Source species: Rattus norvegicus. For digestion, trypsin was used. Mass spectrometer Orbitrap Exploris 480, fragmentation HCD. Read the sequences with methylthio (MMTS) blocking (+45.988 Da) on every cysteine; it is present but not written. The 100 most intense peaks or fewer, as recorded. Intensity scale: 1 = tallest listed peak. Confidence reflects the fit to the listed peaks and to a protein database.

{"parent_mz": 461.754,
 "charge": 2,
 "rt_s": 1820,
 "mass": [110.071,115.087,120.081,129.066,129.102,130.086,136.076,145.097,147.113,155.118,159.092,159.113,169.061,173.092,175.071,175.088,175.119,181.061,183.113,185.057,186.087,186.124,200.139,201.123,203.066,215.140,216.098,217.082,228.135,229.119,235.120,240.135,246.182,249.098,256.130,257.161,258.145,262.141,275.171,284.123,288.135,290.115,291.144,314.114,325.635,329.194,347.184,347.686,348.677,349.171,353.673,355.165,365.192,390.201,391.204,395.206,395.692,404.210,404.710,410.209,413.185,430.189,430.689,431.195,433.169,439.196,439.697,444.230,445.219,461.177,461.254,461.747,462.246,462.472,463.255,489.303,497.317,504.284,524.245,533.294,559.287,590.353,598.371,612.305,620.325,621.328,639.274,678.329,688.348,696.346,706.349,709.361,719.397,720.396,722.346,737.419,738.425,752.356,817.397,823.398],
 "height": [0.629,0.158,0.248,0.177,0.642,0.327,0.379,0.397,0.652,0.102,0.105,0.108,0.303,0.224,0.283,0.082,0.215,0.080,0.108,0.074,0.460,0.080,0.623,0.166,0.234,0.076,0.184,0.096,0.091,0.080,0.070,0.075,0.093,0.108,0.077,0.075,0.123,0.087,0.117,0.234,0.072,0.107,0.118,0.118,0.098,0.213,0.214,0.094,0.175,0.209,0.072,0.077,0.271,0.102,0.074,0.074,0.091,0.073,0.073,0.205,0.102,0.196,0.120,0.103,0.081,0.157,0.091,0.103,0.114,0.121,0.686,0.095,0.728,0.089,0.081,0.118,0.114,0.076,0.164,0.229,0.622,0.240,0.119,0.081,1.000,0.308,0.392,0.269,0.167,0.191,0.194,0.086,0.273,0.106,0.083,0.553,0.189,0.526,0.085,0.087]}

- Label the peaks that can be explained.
  m/z 147.113: y1 +K
m/z 275.171: y2 +Q
m/z 489.303: y4 +TI
m/z 590.353: y5 +T
m/z 737.419: y6 +F
m/z 186.087: b2 +GQ
m/z 129.102: y1-H2O
m/z 130.086: y1-NH3
m/z 257.161: y2-H2O
m/z 258.145: y2-NH3
m/z 169.061: b2-NH3
m/z 120.081: immonium F
m/z 738.425: y6 13C

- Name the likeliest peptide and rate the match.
  GQFTTIQK
Assignment confidence: secure, 98%
Could also be: -

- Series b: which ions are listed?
  b2.

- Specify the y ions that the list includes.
  y1, y2, y4, y5 and y6.